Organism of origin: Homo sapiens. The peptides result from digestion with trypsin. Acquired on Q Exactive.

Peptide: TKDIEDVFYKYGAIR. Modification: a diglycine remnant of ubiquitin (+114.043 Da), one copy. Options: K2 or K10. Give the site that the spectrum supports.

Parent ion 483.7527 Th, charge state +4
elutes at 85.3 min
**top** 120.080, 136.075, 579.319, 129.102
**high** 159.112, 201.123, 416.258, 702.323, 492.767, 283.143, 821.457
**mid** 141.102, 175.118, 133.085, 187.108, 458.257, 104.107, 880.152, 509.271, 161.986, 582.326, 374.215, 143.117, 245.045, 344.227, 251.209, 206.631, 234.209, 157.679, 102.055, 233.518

y7^2 at 492.767, b6 at 702.323 and y6 at 821.457 can be explained by K10 but not by K2. The modification lies on K10, hence TKDIEDVFYK(gg)YGAIR.

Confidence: confident
Fragment annotation:
| m/z | ion |
|---|---|
| 102.06 | immonium E |
| 120.08 | immonium F |
| 136.08 | immonium Y |
| 175.12 | y1 |
| 416.26 | y4 |
| 458.26 | b4 |
| 492.77 | y7^2 |
| 579.32 | y5 |
| 702.32 | b6 |
| 821.46 | y6 |